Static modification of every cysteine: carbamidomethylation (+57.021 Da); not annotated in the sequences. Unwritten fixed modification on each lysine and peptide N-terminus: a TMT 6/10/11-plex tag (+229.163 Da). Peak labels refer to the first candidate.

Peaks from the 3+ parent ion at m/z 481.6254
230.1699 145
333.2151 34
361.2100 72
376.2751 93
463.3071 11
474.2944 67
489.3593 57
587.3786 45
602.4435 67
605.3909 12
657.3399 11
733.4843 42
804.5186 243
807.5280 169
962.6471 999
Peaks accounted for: 376.2751 = y1, 463.3071 = y2, 657.3399 = b4, 230.1699 = intact tag
Sequences that fit: {"SQPDLPISK": 0.90}
Mods: only the fixed ones; Elemental formula: C59[13C]8H113N13[15N]2O19; Error: -0.2 ppm; Matched intensity: 13%; From protein: Lymphocyte-specific protein 1 (LSP1, P33241); Position in protein: 218-226; Species: Homo sapiens; Stretches of unproven order: S1-D4, L5-I7

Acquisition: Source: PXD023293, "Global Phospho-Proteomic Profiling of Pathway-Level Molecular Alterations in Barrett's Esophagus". Organism(s): Homo sapiens. For digestion, trypsin was used. The instrument used was Q Exactive HF-X. Fragment m/z values are singly charged equivalents where a charge could be assigned, and as recorded otherwise.